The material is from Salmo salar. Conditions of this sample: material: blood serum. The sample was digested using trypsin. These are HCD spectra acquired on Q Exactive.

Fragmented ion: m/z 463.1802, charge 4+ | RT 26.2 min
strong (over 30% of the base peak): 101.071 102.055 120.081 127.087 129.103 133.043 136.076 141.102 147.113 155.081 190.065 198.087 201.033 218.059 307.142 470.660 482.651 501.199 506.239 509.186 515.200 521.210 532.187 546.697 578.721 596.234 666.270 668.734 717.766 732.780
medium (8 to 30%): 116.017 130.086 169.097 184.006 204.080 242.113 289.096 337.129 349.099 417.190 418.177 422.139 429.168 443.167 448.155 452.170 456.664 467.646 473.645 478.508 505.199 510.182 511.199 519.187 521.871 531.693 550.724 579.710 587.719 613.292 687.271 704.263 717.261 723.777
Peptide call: unidentified
Precursor neutral mass: 1848.692 Da